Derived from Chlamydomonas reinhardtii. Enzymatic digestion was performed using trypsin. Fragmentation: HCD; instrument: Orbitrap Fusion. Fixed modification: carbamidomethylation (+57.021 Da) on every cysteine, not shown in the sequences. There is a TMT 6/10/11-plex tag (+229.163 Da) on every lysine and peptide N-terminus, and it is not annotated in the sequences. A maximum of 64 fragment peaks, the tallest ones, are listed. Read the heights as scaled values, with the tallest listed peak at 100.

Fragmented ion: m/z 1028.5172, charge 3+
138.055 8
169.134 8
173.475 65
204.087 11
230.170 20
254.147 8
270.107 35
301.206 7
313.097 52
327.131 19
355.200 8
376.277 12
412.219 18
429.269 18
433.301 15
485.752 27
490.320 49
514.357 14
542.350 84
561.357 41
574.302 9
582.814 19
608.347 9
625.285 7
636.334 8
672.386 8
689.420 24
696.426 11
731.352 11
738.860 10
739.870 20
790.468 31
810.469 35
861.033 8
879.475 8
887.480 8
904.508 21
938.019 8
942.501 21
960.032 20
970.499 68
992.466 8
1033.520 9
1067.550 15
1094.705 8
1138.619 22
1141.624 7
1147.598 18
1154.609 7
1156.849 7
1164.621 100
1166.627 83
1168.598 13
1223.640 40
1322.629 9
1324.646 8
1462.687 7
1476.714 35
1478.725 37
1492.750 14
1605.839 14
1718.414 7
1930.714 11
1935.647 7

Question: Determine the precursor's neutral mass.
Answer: Neutral mass: 3082.530 Da; formula: (m/z − 1.00728) × 3.

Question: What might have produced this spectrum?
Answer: AQLPGNCPVGPDGLPGCPYNTQAGGK
Confidence in the match: high, 99%

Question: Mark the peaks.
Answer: [(230.170, "cleaved tag"), (270.107, "internal GPD"), (301.206, "b1"), (327.131, "internal GPDG"), (376.277, "y1"), (429.269, "b2"), (433.301, "y2"), (490.320, "y3"), (514.357, "a3"), (542.350, "b3"), (561.357, "y4"), (574.302, "y9-NH3²⁺"), (582.814, "y9²⁺"), (672.386, "y5-NH3"), (689.420, "y5"), (696.426, "b5"), (731.352, "y12-NH3²⁺"), (739.870, "y12²⁺"), (790.468, "y6"), (810.469, "b6"), (887.480, "y7-NH3"), (904.508, "y7"), (942.501, "a7"), (970.499, "b7"), (1067.550, "b8"), (1147.598, "y9-NH3"), (1164.621, "y9"), (1166.627, "b9"), (1223.640, "b10"), (1324.646, "y10"), (1478.725, "y12"), (1492.750, "b13"), (1605.839, "b14")]

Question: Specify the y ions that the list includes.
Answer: y1, y2, y3, y4, y5, y6, y7, y9, y10 and y12.

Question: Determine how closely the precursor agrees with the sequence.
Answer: The calculated m/z equals 1028.5196; accordingly, the error equals -2.3 ppm.

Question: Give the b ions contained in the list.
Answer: b1, b2, b3, b5, b6, b7, b8, b9, b10, b13 and b14.